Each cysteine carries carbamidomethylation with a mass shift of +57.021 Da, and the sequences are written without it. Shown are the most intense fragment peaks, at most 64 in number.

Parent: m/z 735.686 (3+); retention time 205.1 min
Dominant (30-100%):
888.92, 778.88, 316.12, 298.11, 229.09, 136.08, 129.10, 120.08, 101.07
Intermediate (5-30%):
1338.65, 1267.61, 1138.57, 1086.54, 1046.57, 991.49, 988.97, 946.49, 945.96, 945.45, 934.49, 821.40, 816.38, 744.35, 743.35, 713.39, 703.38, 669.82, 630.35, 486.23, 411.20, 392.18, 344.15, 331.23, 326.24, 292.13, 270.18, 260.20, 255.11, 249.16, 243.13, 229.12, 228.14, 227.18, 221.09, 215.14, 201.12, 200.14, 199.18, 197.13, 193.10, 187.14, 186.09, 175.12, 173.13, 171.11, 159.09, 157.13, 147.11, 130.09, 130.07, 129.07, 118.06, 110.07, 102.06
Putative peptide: (carb)-GQSLGYAFAEFQEHEHALK
Estimated confidence: very strong, 99%
Modified residues: carbamylation on the N-terminus
Molecular formula: C99H141N27O31
From protein: RNA-binding protein 28 (RBM28, Q9NW13)
Species: Homo sapiens
Precursor neutral mass: 2204.036 Da
Labelled peaks: immonium Q 101.07; immonium E 102.06; immonium H 110.07; immonium F 120.08; y1-H2O 129.10; y1-NH3 130.09; immonium Y 136.08; y1 147.11; int(LG) 171.11; int(SL-CO) 173.13; int(GY-CO) 193.10; int(SL) 201.12; int(GY) 221.09; b2 229.09; y2 260.20; int(GYA) 292.13; b3-H2O 298.11; b3 316.12; y3 331.23; b4-H2O 411.20; b5 486.23; y11++ 669.82; y12++ 743.35; y13++ 778.88; y15++ 888.92; y16++ 945.45; y17++ 988.97; y8 991.49; y9 1138.57; y10 1267.61; y11 1338.65

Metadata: The sample material stems from Homo sapiens. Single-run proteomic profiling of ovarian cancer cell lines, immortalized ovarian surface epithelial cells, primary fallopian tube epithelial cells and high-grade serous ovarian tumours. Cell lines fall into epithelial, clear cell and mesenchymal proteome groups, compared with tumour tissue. Recorded for this sample: material: cell line; strain: TOV112D. Protease used: trypsin. Fragmentation used: HCD.